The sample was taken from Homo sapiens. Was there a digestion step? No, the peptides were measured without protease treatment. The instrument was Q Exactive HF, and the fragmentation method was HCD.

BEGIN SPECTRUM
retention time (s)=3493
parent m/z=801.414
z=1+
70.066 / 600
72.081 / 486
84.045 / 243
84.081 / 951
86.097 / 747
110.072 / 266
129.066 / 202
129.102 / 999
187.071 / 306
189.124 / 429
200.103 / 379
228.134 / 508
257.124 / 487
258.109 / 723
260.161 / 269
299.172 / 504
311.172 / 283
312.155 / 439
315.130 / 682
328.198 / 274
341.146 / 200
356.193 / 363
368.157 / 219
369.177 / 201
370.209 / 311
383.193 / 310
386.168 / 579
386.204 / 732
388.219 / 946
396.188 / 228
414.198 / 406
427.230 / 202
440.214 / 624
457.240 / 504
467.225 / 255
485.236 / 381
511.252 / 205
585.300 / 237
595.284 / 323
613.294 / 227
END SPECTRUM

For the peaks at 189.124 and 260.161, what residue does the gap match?
Peak-to-peak difference 71.037; matches alanine (A), residue mass 71.037.

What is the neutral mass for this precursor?
In daltons, 800.407, from (m/z − 1.00728) × 1.

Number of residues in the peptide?
Residue count: 10.

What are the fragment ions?
189.124 -> y2 +GL; 260.161 -> y3 +A; 388.219 -> y5 +AG; 187.071 -> b2 +GE; 258.109 -> b3 +A; 315.130 -> b4 +G; 414.198 -> b5 +V; 485.236 -> b6 +A; 613.294 -> b8 +GA; 299.172 -> y4-18; 396.188 -> b5-18; 467.225 -> b6-18; 595.284 -> b8-18; 386.204 -> a5; 457.240 -> a6; 585.300 -> a8; 200.103 -> AGA internal; 228.134 -> AGV internal; 257.124 -> AGAG internal; 72.081 -> imm V; 84.045 -> imm E-18; 86.097 -> imm L/I

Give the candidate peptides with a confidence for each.
GEAGVAGAGL (99%)

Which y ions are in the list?
y2, y3 and y5.

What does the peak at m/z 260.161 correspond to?
The peak at m/z 260.161 is y3: the last 3 residues (AGL), charge 1+.